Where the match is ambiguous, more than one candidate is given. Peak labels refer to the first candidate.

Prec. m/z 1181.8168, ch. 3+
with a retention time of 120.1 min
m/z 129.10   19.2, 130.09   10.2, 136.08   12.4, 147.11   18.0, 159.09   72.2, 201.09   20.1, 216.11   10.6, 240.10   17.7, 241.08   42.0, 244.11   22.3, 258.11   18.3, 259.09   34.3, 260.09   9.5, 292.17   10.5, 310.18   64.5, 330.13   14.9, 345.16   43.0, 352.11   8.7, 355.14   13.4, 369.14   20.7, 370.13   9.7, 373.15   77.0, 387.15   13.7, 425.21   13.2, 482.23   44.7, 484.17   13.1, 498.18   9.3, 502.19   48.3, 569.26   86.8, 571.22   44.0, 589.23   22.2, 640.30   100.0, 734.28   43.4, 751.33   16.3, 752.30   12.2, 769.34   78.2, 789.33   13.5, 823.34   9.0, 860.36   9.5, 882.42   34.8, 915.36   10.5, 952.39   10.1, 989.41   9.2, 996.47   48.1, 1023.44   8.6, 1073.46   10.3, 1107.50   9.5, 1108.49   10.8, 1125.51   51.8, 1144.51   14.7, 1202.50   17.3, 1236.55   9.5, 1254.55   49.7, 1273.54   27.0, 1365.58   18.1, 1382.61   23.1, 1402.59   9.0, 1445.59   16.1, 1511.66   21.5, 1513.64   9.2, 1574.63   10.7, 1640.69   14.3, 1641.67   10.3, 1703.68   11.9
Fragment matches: y1-H2O = 129.10; y1-NH3 = 130.09; Imm-Y = 136.08; y1 = 147.11; Imm-W = 159.09; internal EA = 201.09; internal EQ-H2O = 240.10; internal EE-H2O = 241.08; internal EQ = 258.11; internal EE = 259.09; internal SGD = 260.09; y2-H2O = 292.17; y2 = 310.18; internal EEA = 330.13; a3 = 345.16; b3-H2O = 355.14; internal EEQ-H2O = 369.14; b3 = 373.15; internal EEQ = 387.15; y3 = 425.21; y4 = 482.23; b4 = 502.19; y5 = 569.26; b5-H2O = 571.22; b5 = 589.23; y6 = 640.30; b6-H2O = 734.28; y7-H2O = 751.33; y7 = 769.34; y8 = 882.42; b7 = 915.36; y9 = 996.47; y10-H2O = 1107.50; y10-NH3 = 1108.49; y10 = 1125.51; b9 = 1144.51; y11-H2O = 1236.55; y11 = 1254.55; b10 = 1273.54; y12-NH3 = 1365.58; y12 = 1382.61; b12 = 1445.59; y13 = 1511.66; b13 = 1574.63; y14 = 1640.69; b14 = 1703.68
ID: (ac)-SGWESYYKTEGDEEAEEEQEENLEASGDYK - confident, 99%
Modifications: acetylation on the N-terminus
Formula: C150H211N35O65
Calculated monoisotopic mass: 3542.4281 Da
Explained intensity: 87%
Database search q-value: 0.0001
Species: Homo sapiens
Precursor neutral mass: 3542.429 Da
Stretches of unproven order: S1-W3, K8-T9, G11-D12, A15-E16

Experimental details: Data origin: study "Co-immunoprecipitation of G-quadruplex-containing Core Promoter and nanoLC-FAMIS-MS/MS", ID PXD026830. Derived from Homo sapiens. The proteins underwent trypsin digestion. Acquisition: HCD on Orbitrap Exploris 480.